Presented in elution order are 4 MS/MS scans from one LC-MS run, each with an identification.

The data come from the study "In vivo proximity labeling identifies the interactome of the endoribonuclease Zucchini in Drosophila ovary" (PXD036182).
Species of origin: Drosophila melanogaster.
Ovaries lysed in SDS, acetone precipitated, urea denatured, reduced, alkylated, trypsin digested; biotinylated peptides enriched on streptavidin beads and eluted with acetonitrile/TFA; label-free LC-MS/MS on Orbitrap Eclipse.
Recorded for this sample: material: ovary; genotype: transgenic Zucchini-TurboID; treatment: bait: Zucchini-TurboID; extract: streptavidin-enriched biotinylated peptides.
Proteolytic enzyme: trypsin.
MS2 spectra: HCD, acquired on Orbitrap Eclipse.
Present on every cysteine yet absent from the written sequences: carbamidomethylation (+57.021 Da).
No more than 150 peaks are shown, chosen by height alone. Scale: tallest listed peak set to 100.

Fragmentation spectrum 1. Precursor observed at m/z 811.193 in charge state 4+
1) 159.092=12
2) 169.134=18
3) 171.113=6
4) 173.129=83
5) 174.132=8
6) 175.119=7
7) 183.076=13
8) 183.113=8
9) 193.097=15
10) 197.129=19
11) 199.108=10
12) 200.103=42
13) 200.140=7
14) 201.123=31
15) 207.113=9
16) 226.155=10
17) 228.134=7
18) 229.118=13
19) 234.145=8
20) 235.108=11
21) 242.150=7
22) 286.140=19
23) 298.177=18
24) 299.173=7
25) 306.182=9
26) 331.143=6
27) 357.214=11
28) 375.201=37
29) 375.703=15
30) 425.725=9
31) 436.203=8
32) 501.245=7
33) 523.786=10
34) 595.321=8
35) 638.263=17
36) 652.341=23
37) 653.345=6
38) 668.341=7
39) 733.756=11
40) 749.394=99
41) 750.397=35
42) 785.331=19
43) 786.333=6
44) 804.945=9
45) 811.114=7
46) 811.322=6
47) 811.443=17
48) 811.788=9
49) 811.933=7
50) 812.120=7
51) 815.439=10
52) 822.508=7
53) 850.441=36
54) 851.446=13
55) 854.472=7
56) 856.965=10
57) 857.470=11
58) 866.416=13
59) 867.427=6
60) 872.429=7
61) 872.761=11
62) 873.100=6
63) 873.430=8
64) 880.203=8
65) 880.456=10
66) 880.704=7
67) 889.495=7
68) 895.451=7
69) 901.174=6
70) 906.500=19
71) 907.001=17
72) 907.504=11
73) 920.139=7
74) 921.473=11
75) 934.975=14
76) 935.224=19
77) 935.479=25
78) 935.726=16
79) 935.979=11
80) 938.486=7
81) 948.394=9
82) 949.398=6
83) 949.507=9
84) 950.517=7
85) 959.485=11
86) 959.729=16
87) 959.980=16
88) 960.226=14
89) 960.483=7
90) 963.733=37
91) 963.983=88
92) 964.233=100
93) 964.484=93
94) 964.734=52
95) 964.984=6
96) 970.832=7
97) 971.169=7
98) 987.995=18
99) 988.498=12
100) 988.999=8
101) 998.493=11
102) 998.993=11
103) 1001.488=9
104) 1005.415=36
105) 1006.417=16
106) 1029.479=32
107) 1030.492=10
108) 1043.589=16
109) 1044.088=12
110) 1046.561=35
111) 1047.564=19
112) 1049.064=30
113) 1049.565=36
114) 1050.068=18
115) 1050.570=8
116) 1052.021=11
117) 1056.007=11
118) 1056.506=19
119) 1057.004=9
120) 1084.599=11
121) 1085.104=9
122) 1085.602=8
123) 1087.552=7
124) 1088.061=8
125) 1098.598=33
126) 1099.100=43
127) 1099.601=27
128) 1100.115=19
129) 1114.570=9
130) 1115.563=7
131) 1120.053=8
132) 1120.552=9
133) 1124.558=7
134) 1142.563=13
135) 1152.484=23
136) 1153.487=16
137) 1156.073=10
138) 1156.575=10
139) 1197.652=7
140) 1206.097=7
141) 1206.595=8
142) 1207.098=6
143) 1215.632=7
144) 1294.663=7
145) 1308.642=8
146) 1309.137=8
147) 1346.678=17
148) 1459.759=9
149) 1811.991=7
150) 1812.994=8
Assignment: VEGVPKLVVFNSGNSWRVAGVPVTPGSYLGR
How sure: 90%
Modified residues: none
Chemical formula: C148H233N41O41
Calculated monoisotopic mass: 3240.7408 Da
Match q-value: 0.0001
Precursor neutral mass: 3240.743 Da
Residues the ladder does not order: V1-E2, V4-V8, V9-F10, N11-G20, S27-G30
Annotation:
m/z 749.394: y7
m/z 1099.100: b21++ isotope
m/z 375.201: y7++
m/z 1049.565: b20++ isotope
m/z 850.441: y8
m/z 750.397: y7 isotope
m/z 1046.561: y10
m/z 1098.598: b21++
m/z 201.123: a2
m/z 1049.064: b20++
m/z 1099.601: b21++ 2nd isotope
m/z 652.341: y6
m/z 286.140: b3
m/z 1047.564: y10 isotope
m/z 1050.068: b20++ 2nd isotope
m/z 298.177: int. PVT
m/z 375.703: y7++ isotope
m/z 851.446: y8 isotope
m/z 229.118: b2
m/z 159.092: imm W
m/z 523.786: y10++
m/z 949.507: y9
m/z 425.725: y8++
m/z 1050.570: b20++ 3rd isotope
m/z 595.321: y5
m/z 1088.061: y21++ isotope
m/z 950.517: y9 isotope
m/z 228.134: int. VAG
m/z 822.508: b8
m/z 175.119: y1
m/z 1087.552: y21++
m/z 653.345: y6 isotope

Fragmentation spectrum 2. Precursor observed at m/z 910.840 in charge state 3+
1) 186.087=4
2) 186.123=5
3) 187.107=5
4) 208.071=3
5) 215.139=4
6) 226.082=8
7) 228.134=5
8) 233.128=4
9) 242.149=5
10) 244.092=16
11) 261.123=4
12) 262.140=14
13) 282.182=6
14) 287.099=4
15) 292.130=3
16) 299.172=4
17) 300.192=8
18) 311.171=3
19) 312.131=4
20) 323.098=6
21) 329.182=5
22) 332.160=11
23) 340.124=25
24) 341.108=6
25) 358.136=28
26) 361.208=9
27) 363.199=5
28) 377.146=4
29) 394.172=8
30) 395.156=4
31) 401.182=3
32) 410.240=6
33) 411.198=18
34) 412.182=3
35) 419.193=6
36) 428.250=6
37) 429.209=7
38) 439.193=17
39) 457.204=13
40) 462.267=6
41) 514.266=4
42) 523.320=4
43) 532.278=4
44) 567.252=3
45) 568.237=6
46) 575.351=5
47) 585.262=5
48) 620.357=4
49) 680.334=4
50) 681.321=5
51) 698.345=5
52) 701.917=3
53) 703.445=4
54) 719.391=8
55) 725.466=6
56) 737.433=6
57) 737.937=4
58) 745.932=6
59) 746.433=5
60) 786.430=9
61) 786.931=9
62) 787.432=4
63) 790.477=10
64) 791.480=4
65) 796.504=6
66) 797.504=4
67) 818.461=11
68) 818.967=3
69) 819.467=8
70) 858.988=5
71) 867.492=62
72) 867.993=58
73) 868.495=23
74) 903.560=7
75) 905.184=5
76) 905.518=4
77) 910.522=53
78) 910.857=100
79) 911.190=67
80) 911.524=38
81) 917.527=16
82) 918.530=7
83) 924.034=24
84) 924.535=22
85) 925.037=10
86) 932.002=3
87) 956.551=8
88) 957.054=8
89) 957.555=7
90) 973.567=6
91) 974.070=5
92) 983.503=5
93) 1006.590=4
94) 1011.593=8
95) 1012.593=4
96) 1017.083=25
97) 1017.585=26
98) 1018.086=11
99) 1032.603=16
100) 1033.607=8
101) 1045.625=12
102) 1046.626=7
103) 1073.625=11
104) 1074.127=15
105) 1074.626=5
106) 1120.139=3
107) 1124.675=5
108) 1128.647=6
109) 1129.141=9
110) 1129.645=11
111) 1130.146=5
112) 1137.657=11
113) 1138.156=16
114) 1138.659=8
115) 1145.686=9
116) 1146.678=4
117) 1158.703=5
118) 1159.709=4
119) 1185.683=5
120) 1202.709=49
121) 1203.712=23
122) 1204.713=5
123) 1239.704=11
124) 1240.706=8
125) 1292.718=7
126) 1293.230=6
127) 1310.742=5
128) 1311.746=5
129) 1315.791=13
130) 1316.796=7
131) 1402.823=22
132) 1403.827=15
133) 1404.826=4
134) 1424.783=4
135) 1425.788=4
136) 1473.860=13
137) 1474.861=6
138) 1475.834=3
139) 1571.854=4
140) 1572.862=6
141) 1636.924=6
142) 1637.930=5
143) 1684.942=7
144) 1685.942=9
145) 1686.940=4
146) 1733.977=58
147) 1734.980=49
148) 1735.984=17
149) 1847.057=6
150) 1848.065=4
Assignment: ENNVQISVLPYASIGIEISKIVSTR
How sure: 99%
Modified residues: none
Chemical formula: C121H204N32O39
Calculated monoisotopic mass: 2729.4963 Da
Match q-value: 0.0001
Protein: Xaa-Pro aminopeptidase ApepP (ApepP, Q9VJG0)
Residues: 253-277
Precursor neutral mass: 2729.498 Da
Residues the ladder does not order: E1-N2, S23-R25
Annotation:
m/z 867.492: y16++
m/z 1733.977: y16
m/z 867.993: y16++ isotope
m/z 1734.980: y16 isotope
m/z 1202.709: y11
m/z 358.136: b3
m/z 1017.585: y19++ isotope
m/z 1017.083: y19++
m/z 340.124: b3-H2O
m/z 924.034: y17++
m/z 1203.712: y11 isotope
m/z 868.495: y16++ 2nd isotope
m/z 924.535: y17++ isotope
m/z 1402.823: y13
m/z 439.193: b4-H2O
m/z 1735.984: y16 2nd isotope
m/z 244.092: b2
m/z 1032.603: y9
m/z 1138.156: y21++ isotope
m/z 1403.827: y13 isotope
m/z 1074.127: y20++ isotope
m/z 457.204: b4
m/z 1473.860: y14
m/z 1315.791: y12
m/z 1018.086: y19++ 2nd isotope
m/z 1137.657: y21++
m/z 332.160: int. PYA
m/z 1073.625: y20++
m/z 790.477: y7
m/z 925.037: y17++ 2nd isotope
m/z 1145.686: y10
m/z 1138.659: y21++ 2nd isotope
m/z 226.082: b2-H2O
m/z 300.192: int. ISV
m/z 1033.607: y9 isotope
m/z 429.209: a4
m/z 903.560: y8
m/z 1316.796: y12 isotope
m/z 1292.718: y24-NH3++
m/z 1474.861: y14 isotope
m/z 282.182: int. ISV-H2O
m/z 428.250: int. VQIS
m/z 341.108: b3-NH3
m/z 1636.924: y15
m/z 419.193: int. PYAS
m/z 737.433: y14++
m/z 1847.057: y17
m/z 462.267: y4
m/z 973.567: y18++
m/z 568.237: b5-NH3
m/z 1293.230: y24-NH3++ isotope
m/z 242.149: int. QI
m/z 1074.626: y20++ 2nd isotope
m/z 681.321: b6-NH3
m/z 1204.713: y11 2nd isotope
m/z 585.262: b5
m/z 363.199: y3
m/z 187.107: int. SV
m/z 575.351: y5
m/z 1637.930: y15 isotope
m/z 1185.683: y11-NH3
m/z 698.345: b6
m/z 329.182: int. QIS
m/z 974.070: y18++ isotope
m/z 228.134: int. VQ
m/z 1404.826: y13 2nd isotope
m/z 1848.065: y17 isotope
m/z 791.480: y7 isotope
m/z 233.128: int. PY-CO
m/z 680.334: b6-H2O
m/z 261.123: int. PY
m/z 532.278: int. PYASI
m/z 703.445: y6
m/z 737.937: y14++ isotope
m/z 311.171: int. QIS-H2O
m/z 701.917: y13++
m/z 567.252: b5-H2O

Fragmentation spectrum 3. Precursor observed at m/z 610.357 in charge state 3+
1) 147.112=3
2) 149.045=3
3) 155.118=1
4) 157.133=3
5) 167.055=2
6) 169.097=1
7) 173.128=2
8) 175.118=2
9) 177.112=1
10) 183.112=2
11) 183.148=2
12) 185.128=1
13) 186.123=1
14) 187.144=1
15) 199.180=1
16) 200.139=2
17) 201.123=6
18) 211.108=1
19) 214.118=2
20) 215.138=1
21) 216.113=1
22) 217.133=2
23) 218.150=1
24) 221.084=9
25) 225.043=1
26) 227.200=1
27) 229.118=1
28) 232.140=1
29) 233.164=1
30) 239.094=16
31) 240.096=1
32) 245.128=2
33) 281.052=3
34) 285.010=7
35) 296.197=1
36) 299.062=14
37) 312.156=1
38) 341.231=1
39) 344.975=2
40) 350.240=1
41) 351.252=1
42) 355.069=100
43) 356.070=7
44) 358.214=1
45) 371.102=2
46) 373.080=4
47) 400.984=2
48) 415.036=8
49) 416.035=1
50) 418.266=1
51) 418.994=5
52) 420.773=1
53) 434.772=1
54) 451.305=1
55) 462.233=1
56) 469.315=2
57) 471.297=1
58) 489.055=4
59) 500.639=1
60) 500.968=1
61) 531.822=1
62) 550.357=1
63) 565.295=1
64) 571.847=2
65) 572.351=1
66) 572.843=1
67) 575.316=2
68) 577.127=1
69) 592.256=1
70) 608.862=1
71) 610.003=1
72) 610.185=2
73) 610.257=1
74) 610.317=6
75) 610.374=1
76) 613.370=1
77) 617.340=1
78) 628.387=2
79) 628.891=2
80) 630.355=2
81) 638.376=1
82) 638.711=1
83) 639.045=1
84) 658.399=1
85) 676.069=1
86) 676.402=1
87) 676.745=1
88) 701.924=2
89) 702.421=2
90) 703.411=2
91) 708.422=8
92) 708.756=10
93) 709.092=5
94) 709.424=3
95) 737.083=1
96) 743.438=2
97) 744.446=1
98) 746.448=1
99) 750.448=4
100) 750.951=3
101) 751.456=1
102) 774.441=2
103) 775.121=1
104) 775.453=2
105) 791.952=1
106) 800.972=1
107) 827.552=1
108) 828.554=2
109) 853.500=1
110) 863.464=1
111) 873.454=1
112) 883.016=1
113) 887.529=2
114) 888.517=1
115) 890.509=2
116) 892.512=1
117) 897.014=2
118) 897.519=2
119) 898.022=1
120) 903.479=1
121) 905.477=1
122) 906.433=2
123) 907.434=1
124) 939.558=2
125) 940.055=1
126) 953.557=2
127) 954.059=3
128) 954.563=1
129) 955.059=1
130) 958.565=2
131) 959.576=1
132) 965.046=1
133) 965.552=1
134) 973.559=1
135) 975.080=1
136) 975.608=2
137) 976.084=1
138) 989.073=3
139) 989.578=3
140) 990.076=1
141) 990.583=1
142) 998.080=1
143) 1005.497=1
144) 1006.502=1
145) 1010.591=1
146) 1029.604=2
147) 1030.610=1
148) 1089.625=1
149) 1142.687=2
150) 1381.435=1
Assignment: EVTPFLLAAIAKITEGR
How sure: 90%
Modified residues: none
Chemical formula: C84H141N21O24
Calculated monoisotopic mass: 1828.0458 Da
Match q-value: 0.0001
Precursor neutral mass: 1828.049 Da
Residues the ladder does not order: E1-V2, T14-E15
Annotation:
m/z 201.123: a2
m/z 750.448: y14++
m/z 750.951: y14++ isotope
m/z 1029.604: y10
m/z 774.441: y7
m/z 571.847: y11++
m/z 703.411: y6
m/z 958.565: y9
m/z 628.891: y12++ isotope
m/z 575.316: y5
m/z 701.924: y13++
m/z 175.118: y1
m/z 702.421: y13++ isotope
m/z 1142.687: y11
m/z 887.529: y8
m/z 628.387: y12++
m/z 800.972: y15++
m/z 232.140: y2
m/z 312.156: b3-H2O
m/z 1030.610: y10 isotope
m/z 462.233: y4
m/z 751.456: y14++ 2nd isotope
m/z 959.576: y9 isotope
m/z 500.639: y14+++
m/z 572.351: y11++ isotope
m/z 211.108: b2-H2O
m/z 229.118: b2

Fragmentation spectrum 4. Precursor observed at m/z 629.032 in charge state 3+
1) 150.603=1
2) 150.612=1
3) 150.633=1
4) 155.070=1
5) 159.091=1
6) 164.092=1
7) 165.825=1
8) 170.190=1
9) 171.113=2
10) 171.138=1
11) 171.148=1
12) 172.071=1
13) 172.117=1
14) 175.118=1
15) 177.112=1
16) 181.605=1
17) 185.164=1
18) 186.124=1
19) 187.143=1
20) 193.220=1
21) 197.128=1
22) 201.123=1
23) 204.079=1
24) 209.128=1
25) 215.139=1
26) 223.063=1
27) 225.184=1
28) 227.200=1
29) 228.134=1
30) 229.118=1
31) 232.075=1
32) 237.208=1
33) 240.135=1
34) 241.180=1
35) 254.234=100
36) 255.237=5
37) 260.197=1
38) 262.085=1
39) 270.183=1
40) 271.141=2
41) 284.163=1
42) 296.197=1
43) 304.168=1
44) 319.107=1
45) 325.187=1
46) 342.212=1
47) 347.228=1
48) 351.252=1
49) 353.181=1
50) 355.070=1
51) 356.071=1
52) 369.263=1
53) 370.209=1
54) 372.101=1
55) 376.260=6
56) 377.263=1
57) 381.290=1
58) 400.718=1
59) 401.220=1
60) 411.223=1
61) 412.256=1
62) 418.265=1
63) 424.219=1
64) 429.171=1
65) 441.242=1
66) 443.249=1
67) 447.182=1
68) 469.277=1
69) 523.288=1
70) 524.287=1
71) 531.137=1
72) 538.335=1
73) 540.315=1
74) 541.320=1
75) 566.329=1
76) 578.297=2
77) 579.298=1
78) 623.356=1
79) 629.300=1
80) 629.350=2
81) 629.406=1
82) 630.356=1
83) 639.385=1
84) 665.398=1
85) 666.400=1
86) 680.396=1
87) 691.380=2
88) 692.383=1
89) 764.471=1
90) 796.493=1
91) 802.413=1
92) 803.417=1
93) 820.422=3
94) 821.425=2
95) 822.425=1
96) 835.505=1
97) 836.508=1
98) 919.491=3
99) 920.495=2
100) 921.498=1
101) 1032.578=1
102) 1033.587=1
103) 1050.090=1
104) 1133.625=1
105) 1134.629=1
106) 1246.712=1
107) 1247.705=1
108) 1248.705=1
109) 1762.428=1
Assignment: AVVGNVVLTLVEICASLK
How sure: 90%
Modified residues: only the fixed ones
Chemical formula: C84H149N21O25S
Calculated monoisotopic mass: 1884.0754 Da
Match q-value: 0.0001
Protein: HEAT repeat-containing protein 1 homolog (Heatr1, Q9VM75)
Residues: 1656-1673
Precursor neutral mass: 1884.074 Da
Residues the ladder does not order: A1-V2, G4-N5, L17-K18
Annotation:
m/z 820.422: y7
m/z 919.491: y8
m/z 691.380: y6
m/z 171.113: b2
m/z 821.425: y7 isotope
m/z 578.297: y5
m/z 920.495: y8 isotope
m/z 692.383: y6 isotope
m/z 418.265: y4
m/z 1032.578: y9
m/z 921.498: y8 2nd isotope
m/z 424.219: b5-NH3
m/z 540.315: b6
m/z 347.228: y3
m/z 1133.625: y10
m/z 1134.629: y10 isotope
m/z 523.288: b6-NH3
m/z 1247.705: y11 isotope
m/z 822.425: y7 2nd isotope
m/z 201.123: y4-NH3++
m/z 1033.587: y9 isotope
m/z 579.298: y5 isotope
m/z 802.413: y7-H2O
m/z 1246.712: y11
m/z 541.320: b6 isotope
m/z 835.505: b9-H2O
m/z 524.287: b6-NH3 isotope
m/z 836.508: b9-H2O isotope
m/z 623.356: prec-NH3+++
m/z 639.385: b7
m/z 1248.705: y11 2nd isotope
m/z 441.242: b5
m/z 260.197: y2
m/z 270.183: b3